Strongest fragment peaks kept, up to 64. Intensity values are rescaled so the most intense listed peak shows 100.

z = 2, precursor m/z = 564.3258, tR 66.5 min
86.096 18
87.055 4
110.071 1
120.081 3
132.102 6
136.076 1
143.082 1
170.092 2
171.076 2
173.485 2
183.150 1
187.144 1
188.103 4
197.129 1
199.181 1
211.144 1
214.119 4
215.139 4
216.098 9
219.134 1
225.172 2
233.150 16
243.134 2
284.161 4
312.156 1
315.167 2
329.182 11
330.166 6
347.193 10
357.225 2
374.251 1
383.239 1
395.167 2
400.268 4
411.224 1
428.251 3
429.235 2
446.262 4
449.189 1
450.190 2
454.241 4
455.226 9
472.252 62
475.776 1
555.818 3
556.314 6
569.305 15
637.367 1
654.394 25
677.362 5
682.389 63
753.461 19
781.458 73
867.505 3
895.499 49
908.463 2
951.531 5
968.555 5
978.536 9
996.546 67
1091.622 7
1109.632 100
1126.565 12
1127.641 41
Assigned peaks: 86.096 L/I immonium, 87.055 N immonium, 132.102 y1, 183.150 internal-PI-28, 188.103 internal-NT-28, 211.144 internal-PI, 214.119 internal-VN, 215.139 y2-18, 216.098 internal-NT, 233.150 y2, 315.167 internal-VNT, 329.182 y3-18, 330.166 y3-17, 347.193 y3, 357.225 b3, 428.251 y4-18, 429.235 y4-17, 446.262 y4, 454.241 b4-18, 455.226 b4-17, 472.252 b4, 555.818 p-17^2+, 569.305 b5, 654.394 a6, 682.389 b6, 753.461 a7, 781.458 b7, 867.505 a8, 895.499 b8, 968.555 a9, 978.536 b9-18, 996.546 b9, 1127.641 p
Top hit: RLSDPIVNTL (prob. 0.99)
Mods: none | Chemical formula: C49H86N14O16 | Mass error: +2.1 ppm | Matched intensity: 76% | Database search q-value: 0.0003 | Precursor neutral mass: 1126.637 Da

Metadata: The sample material stems from Homo sapiens. The sample: run type: fraction series; strain: SK-N-MC expressing HLA-A*02:01; material: cells; health: Ewing sarcoma; treatment: untreated; extract: HLA class I peptides (bb7.2 immunoprecipitation); fraction: 3. The experiment did not involve protease digestion of the sample. Which instrument? Orbitrap Fusion.